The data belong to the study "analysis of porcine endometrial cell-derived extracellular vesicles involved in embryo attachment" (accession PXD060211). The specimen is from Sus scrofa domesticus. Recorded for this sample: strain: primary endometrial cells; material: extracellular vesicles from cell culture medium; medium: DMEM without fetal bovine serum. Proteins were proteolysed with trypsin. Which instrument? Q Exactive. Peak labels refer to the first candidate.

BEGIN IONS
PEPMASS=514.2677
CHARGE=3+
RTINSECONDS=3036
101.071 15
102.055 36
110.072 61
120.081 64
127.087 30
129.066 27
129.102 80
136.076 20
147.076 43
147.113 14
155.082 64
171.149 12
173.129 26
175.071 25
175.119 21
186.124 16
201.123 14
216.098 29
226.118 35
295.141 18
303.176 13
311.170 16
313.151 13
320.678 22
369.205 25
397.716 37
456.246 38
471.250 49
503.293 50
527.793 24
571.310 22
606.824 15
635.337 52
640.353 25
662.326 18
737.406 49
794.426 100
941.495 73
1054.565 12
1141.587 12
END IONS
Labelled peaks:
- 175.119: y1
- 303.176: y3
- 503.293: y5
- 640.353: y6
- 320.678: y6 2+
- 737.406: y7
- 369.205: y7 2+
- 794.426: y8
- 397.716: y8 2+
- 941.495: y9
- 471.250: y9 2+
- 1054.565: y10
- 527.793: y10 2+
- 571.310: y11 2+
- 606.824: y12 2+
- 635.337: y13 2+
- 456.246: y14 3+
- 175.071: b2
- 147.076: a2
- 101.071: int(GA-CO)
- 127.087: int(PG-CO)
- 129.066: int(GA)
- 155.082: int(PG)
- 173.129: int(SL-CO)
- 201.123: int(SL)
- 216.098: int(GAS)
- 226.118: int(PGA)
- 313.151: int(SPGA)
- 110.072: immonium H
- 120.081: immonium F
Plausible peptides:
1. SSPGASLFGPHSIAGR (99%)
Chemical formula: C67H105N21O21; Error: +1.2 ppm; Intensity explained: 82%; Bond coverage: 12 of 15; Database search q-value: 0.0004; Order not fixed by the main ion series: S12-I13, A14-G15